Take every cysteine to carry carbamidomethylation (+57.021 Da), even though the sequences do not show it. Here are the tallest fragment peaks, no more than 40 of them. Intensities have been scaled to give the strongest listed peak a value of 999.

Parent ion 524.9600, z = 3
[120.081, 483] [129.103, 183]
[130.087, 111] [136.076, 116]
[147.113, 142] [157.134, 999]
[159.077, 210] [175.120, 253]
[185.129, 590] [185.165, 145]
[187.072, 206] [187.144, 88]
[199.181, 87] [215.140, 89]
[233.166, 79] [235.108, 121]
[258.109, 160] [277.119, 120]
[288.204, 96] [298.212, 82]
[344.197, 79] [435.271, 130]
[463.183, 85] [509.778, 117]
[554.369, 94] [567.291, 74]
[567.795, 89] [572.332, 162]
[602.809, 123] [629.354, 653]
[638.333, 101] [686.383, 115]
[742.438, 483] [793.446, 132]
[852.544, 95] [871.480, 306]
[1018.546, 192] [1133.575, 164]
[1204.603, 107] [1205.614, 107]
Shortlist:
#1 AILAADFEIGHFLR - 90%
Chemical formula: C74H113N19O19
Calculated monoisotopic mass: 1571.8460 Da
Precursor error: +7.7 ppm
Bonds covered: 12 of 13
Protein: Nucleosome assembly protein 1-like 1 (NAP1L1, P55209)
Taxon: Homo sapiens
Fragment assignments: a2 (157.13) | y5 (629.35) | b2 (185.13) | imm. F (120.08) | y6 (742.44) | y7 (871.48) | y1 (175.12) | internal AD-28 (159.08) | internal AD (187.07) | y8 (1018.55) | y9 (1133.58) | y4 (572.33) | internal AAD (258.11) | y3 (435.27) | y10^2 (602.81) | internal FE (277.12) | y8^2 (509.78) | y10+i (1205.61) | y10 (1204.60) | y11^2 (638.33) | y2 (288.20) | y9^2+i (567.80) | internal ADFE (463.18) | b3 (298.21) | y9^2 (567.29)

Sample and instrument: The sample under study is from Homo sapiens. Sample details: run type: fraction series; strain: HEK293; material: cells; dose: 250 µg peptide; fraction: 04. Fragmentation: HCD.